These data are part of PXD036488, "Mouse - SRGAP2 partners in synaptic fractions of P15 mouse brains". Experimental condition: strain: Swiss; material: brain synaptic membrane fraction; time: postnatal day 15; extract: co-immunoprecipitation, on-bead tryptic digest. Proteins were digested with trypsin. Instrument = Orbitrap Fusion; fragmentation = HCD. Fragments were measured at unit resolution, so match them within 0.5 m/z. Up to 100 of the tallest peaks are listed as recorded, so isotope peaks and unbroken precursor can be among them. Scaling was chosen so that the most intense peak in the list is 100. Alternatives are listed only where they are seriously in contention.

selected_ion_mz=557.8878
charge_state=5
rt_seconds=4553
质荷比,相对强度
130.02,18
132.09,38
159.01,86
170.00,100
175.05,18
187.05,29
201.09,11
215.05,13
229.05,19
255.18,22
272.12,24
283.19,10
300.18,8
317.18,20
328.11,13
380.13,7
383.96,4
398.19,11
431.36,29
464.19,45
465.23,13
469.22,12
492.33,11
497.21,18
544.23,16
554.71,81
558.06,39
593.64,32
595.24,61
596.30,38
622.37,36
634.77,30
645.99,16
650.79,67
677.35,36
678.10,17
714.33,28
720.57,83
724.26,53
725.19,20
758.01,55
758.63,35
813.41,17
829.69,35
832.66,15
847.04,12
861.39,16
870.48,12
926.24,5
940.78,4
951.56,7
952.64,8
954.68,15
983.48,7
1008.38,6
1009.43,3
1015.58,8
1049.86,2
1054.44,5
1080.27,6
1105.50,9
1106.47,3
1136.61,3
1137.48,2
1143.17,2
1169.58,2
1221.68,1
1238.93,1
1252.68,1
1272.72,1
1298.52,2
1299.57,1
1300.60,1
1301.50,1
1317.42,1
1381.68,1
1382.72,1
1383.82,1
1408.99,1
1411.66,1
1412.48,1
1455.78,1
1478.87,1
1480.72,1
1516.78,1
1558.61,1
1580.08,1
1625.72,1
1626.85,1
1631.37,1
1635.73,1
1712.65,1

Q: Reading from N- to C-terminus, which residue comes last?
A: That is arginine (R).

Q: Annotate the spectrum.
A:
175.05,y1 +R
317.18,y3 +AA
464.19,y4 +F
595.24,y5 +M
724.26,y6 +E
861.39,y7 +H
431.36,y7^2
1008.38,y8 +F
1105.50,y9 +P
951.56,y15^2
634.77,y15^3
1015.58,y16^2 +K
677.35,y16^3
1080.27,y17^2 +E
720.57,y17^3
1136.61,y18^2 +I
758.01,y18^3
829.69,y20^3 +DV
300.18,b2 +WL
469.22,b11^3
593.64,b14^3 +QFP
229.05,y2-NH3
272.12,a2
159.01,W immonium
465.23,y4 13C
725.19,y6 13C
1009.43,y8 13C
1106.47,y9 13C

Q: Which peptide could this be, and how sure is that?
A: WLDVIEKDLHRQFPFHEMFAAR
Certainty: 99%

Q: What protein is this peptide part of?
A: TBC1 domain family member 10B (Tbc1d10b, Q8BHL3), residues 385 to 406.

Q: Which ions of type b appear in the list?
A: b2, b11 and b14.